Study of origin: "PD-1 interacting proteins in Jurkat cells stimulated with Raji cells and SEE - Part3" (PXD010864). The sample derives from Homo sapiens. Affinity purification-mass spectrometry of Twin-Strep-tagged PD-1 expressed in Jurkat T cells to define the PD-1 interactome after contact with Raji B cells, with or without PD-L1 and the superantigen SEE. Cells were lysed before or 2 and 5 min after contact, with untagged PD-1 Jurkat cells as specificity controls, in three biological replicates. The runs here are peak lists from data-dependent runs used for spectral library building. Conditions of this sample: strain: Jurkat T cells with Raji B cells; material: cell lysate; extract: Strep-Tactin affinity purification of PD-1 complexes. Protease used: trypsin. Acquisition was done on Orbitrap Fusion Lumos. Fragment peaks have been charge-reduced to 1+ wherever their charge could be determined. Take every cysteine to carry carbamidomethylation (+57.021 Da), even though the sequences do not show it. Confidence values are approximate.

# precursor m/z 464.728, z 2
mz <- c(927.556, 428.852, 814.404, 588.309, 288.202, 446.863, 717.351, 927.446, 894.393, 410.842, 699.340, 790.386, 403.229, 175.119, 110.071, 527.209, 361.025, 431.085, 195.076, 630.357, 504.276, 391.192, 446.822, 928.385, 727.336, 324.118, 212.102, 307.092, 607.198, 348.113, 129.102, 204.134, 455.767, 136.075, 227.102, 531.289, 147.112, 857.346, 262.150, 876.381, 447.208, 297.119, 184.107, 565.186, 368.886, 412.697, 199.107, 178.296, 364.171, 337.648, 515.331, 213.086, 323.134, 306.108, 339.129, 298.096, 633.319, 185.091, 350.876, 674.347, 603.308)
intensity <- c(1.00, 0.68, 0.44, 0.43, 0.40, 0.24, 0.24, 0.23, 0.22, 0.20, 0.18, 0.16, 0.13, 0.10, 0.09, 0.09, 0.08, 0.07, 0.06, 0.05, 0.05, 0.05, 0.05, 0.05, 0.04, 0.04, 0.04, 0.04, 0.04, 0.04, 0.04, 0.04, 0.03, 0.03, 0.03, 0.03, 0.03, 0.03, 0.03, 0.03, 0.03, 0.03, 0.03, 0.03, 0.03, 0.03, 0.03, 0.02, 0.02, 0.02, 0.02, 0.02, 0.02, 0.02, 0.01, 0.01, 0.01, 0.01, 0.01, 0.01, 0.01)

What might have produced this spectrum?
NPEGQDLR (almost certain, 99%)

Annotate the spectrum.
175.12 (y1+), 184.11 (a2+), 195.08 (b2-NH3+), 212.10 (b2+), 288.20 (y2+), 323.13 (b3-H2O+), 324.12 (b3-NH3+), 403.23 (y3+), 527.21 (internal PEGQD), 531.29 (y4+), 588.31 (y5+), 699.34 (y6-H2O+), 717.35 (y6+), 814.40 (y7+)

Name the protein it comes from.
Tyrosine-protein kinase Fgr (FGR, P09769), residues 348 to 355.

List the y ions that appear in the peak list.
y1, y2, y3, y4, y5, y6 and y7.